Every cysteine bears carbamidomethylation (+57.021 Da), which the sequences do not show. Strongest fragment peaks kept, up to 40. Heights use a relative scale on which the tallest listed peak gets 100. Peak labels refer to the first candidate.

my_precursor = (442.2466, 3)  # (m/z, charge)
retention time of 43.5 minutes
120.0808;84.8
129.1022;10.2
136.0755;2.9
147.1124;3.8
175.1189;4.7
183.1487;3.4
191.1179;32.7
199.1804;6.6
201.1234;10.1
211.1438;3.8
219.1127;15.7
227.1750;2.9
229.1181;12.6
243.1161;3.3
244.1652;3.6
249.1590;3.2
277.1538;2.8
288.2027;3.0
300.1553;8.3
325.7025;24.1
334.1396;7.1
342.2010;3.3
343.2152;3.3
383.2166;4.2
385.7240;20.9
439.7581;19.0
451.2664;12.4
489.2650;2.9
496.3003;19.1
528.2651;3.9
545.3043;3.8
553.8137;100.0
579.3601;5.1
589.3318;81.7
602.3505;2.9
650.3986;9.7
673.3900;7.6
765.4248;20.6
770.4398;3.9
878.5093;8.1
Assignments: 175.1189 = y1, 288.2027 = y2, 451.2664 = y3, 579.3601 = y4, 650.3986 = y5, 325.7025 = y5^2, 765.4248 = y6, 383.2166 = y6^2, 878.5093 = y7, 439.7581 = y7^2, 496.3003 = y8^2, 553.8137 = y9^2, 589.3318 = y10^2, 219.1127 = b2, 334.1396 = b3, 545.3043 = y9-NH3^2, 191.1179 = a2, 199.1804 = LL-CO internal, 201.1234 = DL-CO internal, 227.1750 = LL internal, 229.1181 = DL internal, 249.1590 = YL-CO internal, 277.1538 = YL internal, 300.1553 = ADL internal, 342.2010 = DLL internal, 120.0808 = Imm-F, 136.0755 = Imm-Y
Possible peptides: {"FADLLDAKYLR": 0.99}
Modified residues: none | Formula: C62H97N15O17 | Bonds covered: 10 of 10 | Precursor neutral mass: 1323.718 Da

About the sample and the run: Experimental condition: run type: standard. MS2 fragmentation method: HCD. Material: synthetic peptides.